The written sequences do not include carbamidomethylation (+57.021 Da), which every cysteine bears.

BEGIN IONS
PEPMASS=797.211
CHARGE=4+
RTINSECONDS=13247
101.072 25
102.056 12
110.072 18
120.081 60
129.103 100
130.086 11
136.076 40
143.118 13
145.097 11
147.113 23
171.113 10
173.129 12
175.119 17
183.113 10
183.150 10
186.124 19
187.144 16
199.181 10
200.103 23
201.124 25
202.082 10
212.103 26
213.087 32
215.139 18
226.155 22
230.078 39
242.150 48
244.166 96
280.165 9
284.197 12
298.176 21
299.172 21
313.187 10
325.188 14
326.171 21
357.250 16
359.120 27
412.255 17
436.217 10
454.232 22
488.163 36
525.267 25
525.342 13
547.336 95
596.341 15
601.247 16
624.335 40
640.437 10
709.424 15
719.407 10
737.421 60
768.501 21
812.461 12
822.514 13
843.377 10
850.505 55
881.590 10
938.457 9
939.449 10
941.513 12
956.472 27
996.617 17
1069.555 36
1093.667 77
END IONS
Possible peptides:
#1 NDEELNKLLGKVTIAQGGVLPN[+0.9840]IQAVLLPK | very strong
Monoisotopic mass: 3184.8071 Da; Neutral mass: 3184.815 Da
Interpreted peaks: 101.072 [imm(Q)], 102.056 [imm(E)], 129.103 [y1-H2O], 130.086 [y1-NH3], 147.113 [y1], 202.082 [a2], 226.155 [y2-H2O], 230.078 [b2], 244.166 [y2], 284.197 [int. LLG], 299.172 [int. QAV], 313.187 [int. IAQ], 326.171 [int. LPN[+0.9840]], 357.250 [y3], 359.120 [b3], 412.255 [int. IQAV], 454.232 [int. PN[+0.9840]IQ], 488.163 [b4], 525.267 [int. PN[+0.9840]IQA], 547.336 [y10^2+], 601.247 [b5], 624.335 [int. PN[+0.9840]IQAV], 640.437 [y6], 768.501 [y7], 843.377 [b7], 881.590 [y8], 938.457 [b8-H2O], 939.449 [b8-NH3], 956.472 [b8], 996.617 [y9], 1069.555 [b9], 1093.667 [y10]

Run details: The sample material stems from Homo sapiens. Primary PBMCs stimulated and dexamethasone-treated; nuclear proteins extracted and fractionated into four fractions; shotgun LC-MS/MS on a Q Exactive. Sample details: material: peripheral blood mononuclear cells; treatment: inflammatory stimulation plus dexamethasone; extract: nuclear proteins; method: Q Exactive LC-MS/MS. Protein cleavage by trypsin. Peptide fragmentation: HCD.